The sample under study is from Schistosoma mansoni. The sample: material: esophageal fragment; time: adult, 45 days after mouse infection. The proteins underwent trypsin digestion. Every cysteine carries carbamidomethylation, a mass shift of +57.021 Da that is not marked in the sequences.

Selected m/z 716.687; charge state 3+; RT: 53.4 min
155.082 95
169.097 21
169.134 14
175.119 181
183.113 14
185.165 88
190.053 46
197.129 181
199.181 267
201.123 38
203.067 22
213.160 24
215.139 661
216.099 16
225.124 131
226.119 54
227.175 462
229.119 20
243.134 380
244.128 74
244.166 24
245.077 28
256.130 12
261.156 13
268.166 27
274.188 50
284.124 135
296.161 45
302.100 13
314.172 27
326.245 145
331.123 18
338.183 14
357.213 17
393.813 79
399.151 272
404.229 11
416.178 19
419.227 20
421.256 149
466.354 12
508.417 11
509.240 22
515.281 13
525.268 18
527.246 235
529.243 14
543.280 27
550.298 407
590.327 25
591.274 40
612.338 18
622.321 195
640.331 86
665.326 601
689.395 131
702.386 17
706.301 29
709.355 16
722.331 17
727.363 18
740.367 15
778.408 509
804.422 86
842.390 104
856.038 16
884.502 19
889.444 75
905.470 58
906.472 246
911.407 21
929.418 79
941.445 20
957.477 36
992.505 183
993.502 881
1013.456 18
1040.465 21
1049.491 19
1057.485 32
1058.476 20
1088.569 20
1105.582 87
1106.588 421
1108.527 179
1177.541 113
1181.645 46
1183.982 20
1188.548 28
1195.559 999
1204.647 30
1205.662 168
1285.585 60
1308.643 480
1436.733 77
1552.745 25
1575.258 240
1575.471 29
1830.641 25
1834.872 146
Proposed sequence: ELAPGEDKISDSQLDEFVR (prob. 99%)
Molecular formula: C92H146N24O35
Explained intensity: 66%
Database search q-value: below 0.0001
Protein match: Choline dehydrogenase (A0A5K4F0H9)
Species: Schistosoma mansoni
Neutral mass: 2147.039 Da
Peak labels:
* 155.082 = int(PG)
* 169.097 = int(AP)
* 175.119 = y1+
* 183.113 = int(IS-H2O)
* 201.123 = int(IS)
* 203.067 = int(SD)
* 215.139 = a2+
* 216.099 = int(SQ)
* 225.124 = b2-H2O+
* 226.119 = int(APG)
* 229.119 = int(LD)
* 243.134 = b2+
* 244.128 = int(DK)
* 245.077 = int(ED)
* 274.188 = y2+
* 284.124 = int(PGE)
* 296.161 = b3-H2O+
* 302.100 = int(GED)
* 314.172 = b3+
* 331.123 = int(DSQ)
* 357.213 = int(DKI)
* 399.151 = int(PGED)
* 404.229 = y3-NH3+
* 421.256 = y3+
* 527.246 = int(PGEDK)
* 550.298 = y4+
* 640.331 = int(PGEDKI)
* 665.326 = y5+
* 778.408 = y6+
* 889.444 = y7-NH3+
* 906.472 = y7+
* 929.418 = b17-NH3++
* 993.502 = y8+
* 1108.527 = y9+
* 1177.541 = y10-H2O+
* 1195.559 = y10+
* 1308.643 = y11+
* 1436.733 = y12+
* 1834.872 = y16+
Another precursor seems to contribute: LLVISTDVSTINR, charge 2, m/z 715.92; its peaks: b2+ 227.175, b3+ 326.245, y5+ 590.327, y6+ 689.395, y7+ 804.422, y8+ 905.470, y9+ 992.505, y10+ 1105.582, y11+ 1204.647